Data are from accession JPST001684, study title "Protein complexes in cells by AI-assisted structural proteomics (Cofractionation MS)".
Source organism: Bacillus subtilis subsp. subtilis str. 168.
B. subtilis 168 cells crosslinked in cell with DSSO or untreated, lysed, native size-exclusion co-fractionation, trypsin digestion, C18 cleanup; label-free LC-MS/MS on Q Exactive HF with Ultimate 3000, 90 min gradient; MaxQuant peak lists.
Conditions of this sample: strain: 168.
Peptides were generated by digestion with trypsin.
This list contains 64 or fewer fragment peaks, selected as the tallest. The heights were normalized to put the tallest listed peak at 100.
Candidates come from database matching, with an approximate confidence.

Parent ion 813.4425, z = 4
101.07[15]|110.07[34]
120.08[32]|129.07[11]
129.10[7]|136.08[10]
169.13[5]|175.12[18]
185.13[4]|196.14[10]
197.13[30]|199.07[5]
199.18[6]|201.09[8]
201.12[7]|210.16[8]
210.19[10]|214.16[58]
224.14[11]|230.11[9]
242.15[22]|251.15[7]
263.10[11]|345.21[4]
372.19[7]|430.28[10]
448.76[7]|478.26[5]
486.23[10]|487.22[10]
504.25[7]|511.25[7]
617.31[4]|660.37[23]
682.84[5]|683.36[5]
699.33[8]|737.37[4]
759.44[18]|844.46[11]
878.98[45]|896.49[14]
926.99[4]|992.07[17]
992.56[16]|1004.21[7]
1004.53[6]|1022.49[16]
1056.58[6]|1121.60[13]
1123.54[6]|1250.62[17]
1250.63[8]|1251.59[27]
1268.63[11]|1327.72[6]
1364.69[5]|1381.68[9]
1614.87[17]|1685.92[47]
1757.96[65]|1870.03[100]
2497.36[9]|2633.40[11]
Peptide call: QIFDIHGLDTQIIAASIRHPQHVTEAALR - 99%
Formula: C144H232N44O42
Calculated monoisotopic mass: 3249.7371 Da
Share of listed intensity explained: 72%
Protein match: Transaldolase (tal, P19669)
Protein positions: 150-178
Neutral mass: 3249.741 Da
Stretches of unproven order: Q1-I2, F3-D4, I5-H6, G7-Q11, S16-H19, P20-Q21, T24-E25, A26-L28
Matched peaks:
ion	m/z
a1+	101.07
Imm-H	110.07
Imm-F	120.08
y1+	175.12
IA internal	185.13
EA internal	201.09
SI internal	201.12
a2+	214.16
b2-H2O+	224.14
TQ internal	230.11
b2+	242.15
IH internal	251.15
FD internal	263.10
b3-NH3+	372.19
y4+	430.28
y8++	448.76
b4-H2O+	486.23
b4-NH3+	487.22
b4+	504.25
b9-H2O++	511.25
y6+	660.37
b12-NH3++	682.84
b6-NH3+	737.37
y7+	759.44
y16++	878.98
y8+	896.49
y18++	992.07
b9-NH3+	1022.49
b19-H2O++	1056.58
y10+	1121.60
b10-NH3+	1123.54
b11-H2O+	1250.62
b11-NH3+	1251.59
b11+	1268.63
b12-NH3+	1364.69
y14+	1614.87
y15+	1685.92
y17+	1870.03
y23+	2497.36